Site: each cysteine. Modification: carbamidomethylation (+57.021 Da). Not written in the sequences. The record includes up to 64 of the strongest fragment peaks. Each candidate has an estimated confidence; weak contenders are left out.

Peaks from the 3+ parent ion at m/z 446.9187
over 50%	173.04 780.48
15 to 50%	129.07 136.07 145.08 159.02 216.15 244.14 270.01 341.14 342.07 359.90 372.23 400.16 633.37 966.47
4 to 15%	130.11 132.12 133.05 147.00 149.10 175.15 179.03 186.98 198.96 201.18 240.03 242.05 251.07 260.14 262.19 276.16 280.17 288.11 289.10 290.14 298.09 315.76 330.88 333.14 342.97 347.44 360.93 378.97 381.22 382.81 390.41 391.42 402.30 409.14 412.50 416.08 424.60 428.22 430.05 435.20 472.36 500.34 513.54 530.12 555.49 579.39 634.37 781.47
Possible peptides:
1) SITASVFGGFKPK, confident, 99%
PTMs: none; Formula: C63H99N15O17; Error: -0.0 ppm; Intensity explained: 36%; Cleavages seen: 7 of 12; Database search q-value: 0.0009
Marked peaks:
147.00: y1
244.14: y2
372.23: y3
633.37: y6
780.48: y7
966.47: y9
201.18: b2
280.17: b6++
129.07: y1-H2O
173.04: a2
634.37: y6 isotope
781.47: y7 isotope

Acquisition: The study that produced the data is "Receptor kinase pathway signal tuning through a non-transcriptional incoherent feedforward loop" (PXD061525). The sample was sourced from Arabidopsis thaliana. Sample conditions: treatment: CLE45 peptide; material: roots; dose: 20 nM; time: 3 h treatment; extract: anti-GFP immunoprecipitate, gel lane 15-250 kDa. Digest: trypsin. Spectra from Orbitrap Fusion. Expect fragment mass errors of up to 0.5 m/z.